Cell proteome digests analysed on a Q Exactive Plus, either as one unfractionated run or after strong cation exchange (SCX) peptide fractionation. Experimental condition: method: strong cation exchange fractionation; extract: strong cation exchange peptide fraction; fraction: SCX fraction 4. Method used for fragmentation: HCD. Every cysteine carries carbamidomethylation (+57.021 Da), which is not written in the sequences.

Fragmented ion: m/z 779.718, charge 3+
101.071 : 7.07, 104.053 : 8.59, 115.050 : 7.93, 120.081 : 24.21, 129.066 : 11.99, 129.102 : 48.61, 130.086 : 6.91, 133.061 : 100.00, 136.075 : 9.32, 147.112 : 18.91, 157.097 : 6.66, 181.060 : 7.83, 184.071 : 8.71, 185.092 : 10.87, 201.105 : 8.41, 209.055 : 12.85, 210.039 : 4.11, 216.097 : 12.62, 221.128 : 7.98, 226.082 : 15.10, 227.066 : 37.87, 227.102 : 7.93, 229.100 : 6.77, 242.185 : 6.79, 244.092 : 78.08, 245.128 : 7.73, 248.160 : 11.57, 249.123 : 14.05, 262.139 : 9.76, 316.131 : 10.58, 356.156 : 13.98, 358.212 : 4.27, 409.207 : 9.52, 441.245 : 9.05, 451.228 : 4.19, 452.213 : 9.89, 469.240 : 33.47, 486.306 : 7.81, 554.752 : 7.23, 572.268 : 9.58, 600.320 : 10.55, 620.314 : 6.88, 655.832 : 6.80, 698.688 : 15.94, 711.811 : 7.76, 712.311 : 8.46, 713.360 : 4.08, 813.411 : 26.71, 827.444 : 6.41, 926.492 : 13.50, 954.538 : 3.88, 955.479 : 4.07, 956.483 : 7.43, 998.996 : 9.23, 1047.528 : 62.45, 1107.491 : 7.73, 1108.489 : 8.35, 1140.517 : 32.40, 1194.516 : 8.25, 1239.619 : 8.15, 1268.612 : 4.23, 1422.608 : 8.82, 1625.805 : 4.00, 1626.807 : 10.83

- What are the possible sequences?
  DQPSGNLPFLKPDDIQYFDK, 99%

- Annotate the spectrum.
  101.071 = Q immonium, 120.081 = F immonium, 129.102 = y(1)-H2O, 130.086 = y(1)-NH3, 136.075 = Y immonium, 147.112 = y(1), 157.097 = int. PS-CO, 185.092 = int. PS, 216.097 = a(2), 226.082 = b(2)-H2O, 227.066 = b(2)-NH3, 242.185 = int. LK, 244.092 = b(2), 245.128 = int. PF, 262.139 = y(2), 356.156 = int. PSGN, 358.212 = int. LPF, 409.207 = y(3), 469.240 = int. PSGNL, 486.306 = int. PFLK, 572.268 = y(4), 698.688 = y(18)^3, 813.411 = y(6), 955.479 = y(16)^2, 998.996 = y(17)^2, 1047.528 = y(18)^2, 1140.517 = y(9), 1268.612 = y(10), 1625.805 = y(13)